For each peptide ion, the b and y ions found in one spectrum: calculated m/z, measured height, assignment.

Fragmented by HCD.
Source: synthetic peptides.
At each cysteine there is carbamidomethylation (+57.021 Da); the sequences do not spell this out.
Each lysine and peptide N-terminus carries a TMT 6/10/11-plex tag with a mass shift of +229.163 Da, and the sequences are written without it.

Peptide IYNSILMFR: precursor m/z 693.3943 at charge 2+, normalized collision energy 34
- 175.119,77.0 = y1
- 322.187,12.0 = y2
- 340.202,3.0 = y5++
- 343.254,80.0 = b1
- 453.228,10.0 = y3
- 506.318,23.0 = b2
- 566.312,10.0 = y4
- 620.361,15.0 = b3
- 679.396,13.0 = y5
- 707.393,46.0 = b4
- 766.428,14.0 = y6
- 820.477,81.0 = b5
- 880.471,29.0 = y7
- 933.561,80.0 = b6
- 1043.534,100.0 = y8
- 1064.601,39.0 = b7
- 1211.670,20.0 = b8

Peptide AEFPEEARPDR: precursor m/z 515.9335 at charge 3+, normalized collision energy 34
- 175.119,74.0 = y1
- 194.103,2.0 = y3++
- 272.154,1.0 = y4++
- 290.146,1.0 = y2
- 301.207,9.0 = b1
- 307.672,100.0 = y5++
- 372.193,33.0 = y6++
- 387.199,28.0 = y3
- 430.250,43.0 = b2
- 485.241,10.0 = y8++
- 558.775,14.0 = y9++
- 577.318,54.0 = b3
- 580.301,7.0 = b8++
- 614.337,1.0 = y5
- 623.297,4.0 = y10++
- 674.371,1.0 = b4
- 686.341,25.0 = b10++
- 803.414,13.0 = b5
- 932.456,11.0 = b6

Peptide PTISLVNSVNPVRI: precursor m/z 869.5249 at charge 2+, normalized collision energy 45
- 288.203,14.0 = y2
- 327.223,6.0 = b1
- 428.271,95.0 = b2
- 484.324,39.0 = y4
- 541.355,48.0 = b3
- 598.367,14.0 = y5
- 628.387,100.0 = b4
- 697.436,9.0 = y6
- 741.471,87.0 = b5
- 784.468,12.0 = y7
- 840.539,50.0 = b6
- 898.510,8.0 = y8
- 954.582,20.0 = b7
- 997.579,16.0 = y9
- 1041.614,10.0 = b8
- 1110.663,6.0 = y10
- 1197.695,21.0 = y11
- 1310.779,5.0 = y12

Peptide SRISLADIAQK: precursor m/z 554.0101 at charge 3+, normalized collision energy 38
- 237.155,4.0 = b2++
- 252.671,2.0 = y2++
- 337.213,3.0 = b4++
- 376.276,21.0 = y1
- 393.755,3.0 = b5++
- 429.274,5.0 = b6++
- 486.787,100.0 = b7++
- 504.334,21.0 = y2
- 543.329,11.0 = b8++
- 575.371,30.0 = y3
- 578.848,8.0 = b9++
- 642.877,3.0 = b10++
- 688.456,15.0 = y4
- 803.482,3.0 = y5
- 857.541,1.0 = b6
- 874.520,2.0 = y6
- 972.568,9.0 = b7
- 1085.652,1.0 = b8
- 1156.689,2.0 = b9

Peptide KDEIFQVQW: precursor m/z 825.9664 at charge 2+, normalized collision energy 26
- 205.097,1.0 = y1
- 333.156,12.0 = y2
- 432.224,3.0 = y3
- 472.794,4.0 = b4++
- 546.329,7.0 = b5++
- 560.283,2.0 = y4
- 587.428,2.0 = b1
- 610.358,48.0 = b6++
- 659.892,61.0 = b7++
- 702.455,7.0 = b2
- 707.351,2.0 = y5
- 723.922,100.0 = b8++
- 831.498,4.0 = b3
- 944.582,8.0 = b4
- 1091.650,9.0 = b5
- 1219.709,18.0 = b6
- 1318.777,22.0 = b7
- 1446.836,1.0 = b8